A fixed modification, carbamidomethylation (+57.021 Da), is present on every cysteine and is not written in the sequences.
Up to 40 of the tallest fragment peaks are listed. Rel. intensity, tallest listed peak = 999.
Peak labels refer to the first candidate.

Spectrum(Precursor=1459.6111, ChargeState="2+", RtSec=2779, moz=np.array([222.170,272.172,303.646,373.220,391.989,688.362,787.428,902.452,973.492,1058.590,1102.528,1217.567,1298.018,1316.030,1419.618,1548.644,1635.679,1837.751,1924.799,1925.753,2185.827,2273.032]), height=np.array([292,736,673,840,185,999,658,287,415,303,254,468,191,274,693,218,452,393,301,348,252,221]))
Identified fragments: y2 (272.172), y3 (373.220), y6 (688.362), y7 (787.428), y8 (902.452), y9 (973.492), y10 (1102.528), y11 (1217.567), y26^2 (1316.030), y13 (1419.618), y14 (1548.644), y15 (1635.679), y17 (1837.751), y18 (1924.799)
Top hit: VTSPSSSSSSSSSDSESDDEADVSEVTPR
Est. probability: 0.99
Calculated monoisotopic mass: 2917.2068 Da; Precursor mass error: +0.3 ppm; Matched intensity: 74%; Bonds covered: 14 of 28; Protein match: Isoform 2 of NADH dehydrogenase [ubiquinone] flavoprotein 3, mitochondrial (NDUFV3, P56181-2); Protein's organism: Homo sapiens; Precursor neutral mass: 2917.208 Da; Stretches of unproven order: V1-S3, P4-S11, S13-D14, S17-D18, S24-V26, P28-R29

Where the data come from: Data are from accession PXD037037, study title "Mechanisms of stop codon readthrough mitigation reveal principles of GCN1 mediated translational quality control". Species listed for the study: Caenorhabditis elegans and Homo sapiens. Peptides were produced with trypsin as the protease. Instrument: Q Exactive HF, HCD.